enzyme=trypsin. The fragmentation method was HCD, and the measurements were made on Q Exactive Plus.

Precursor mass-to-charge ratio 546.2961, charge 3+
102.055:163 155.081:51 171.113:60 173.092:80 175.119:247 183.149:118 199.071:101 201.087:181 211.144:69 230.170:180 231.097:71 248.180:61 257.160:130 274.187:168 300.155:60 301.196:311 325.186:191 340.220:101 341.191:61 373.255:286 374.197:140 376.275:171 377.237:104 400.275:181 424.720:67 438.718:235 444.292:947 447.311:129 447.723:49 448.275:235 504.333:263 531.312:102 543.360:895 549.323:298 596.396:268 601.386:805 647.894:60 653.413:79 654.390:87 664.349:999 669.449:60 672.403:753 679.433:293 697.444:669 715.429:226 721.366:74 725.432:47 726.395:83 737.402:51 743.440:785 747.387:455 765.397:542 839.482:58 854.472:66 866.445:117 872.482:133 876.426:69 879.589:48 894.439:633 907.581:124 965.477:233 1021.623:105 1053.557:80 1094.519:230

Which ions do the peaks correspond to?
664.35: b4, 444.29: y4, 543.36: y5, 743.44: y7, 672.40: y6, 894.44: b6, 765.40: b5, 747.39: b5-H2O, 549.32: b3, 373.26: y3, 175.12: y1, 448.28: b2, 965.48: b7, 1094.52: b8, 201.09: internal EA, 230.17: tag ion, 274.19: y2, 102.06: immonium E, 872.48: y8, 257.16: y2-NH3, 866.45: a6, 377.24: b1, 531.31: b3-H2O, 654.39: y6-H2O, 173.09: internal AT, 231.10: internal TE, 876.43: b6-H2O, 854.47: y8-H2O, 171.11: internal VA, 300.16: internal AEV, 737.40: a5, 155.08: internal AT-H2O, 725.43: y7-H2O

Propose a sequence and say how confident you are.
[TMT6plex]-FATDTEAEVAVVR
Estimated confidence: 99%

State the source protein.
C-1-tetrahydrofolate synthase, cytoplasmic (CTHT_0045900, G0S9H4, Chaetomium thermophilum), residues 897 to 909.

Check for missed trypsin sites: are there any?
No site was missed.

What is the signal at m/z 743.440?
The identity of the m/z 743.440 peak is y7: the last 7 residues (AEVAVVR), charge 1+.

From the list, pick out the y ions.
y1, y2, y3, y4, y5, y6, y7 and y8.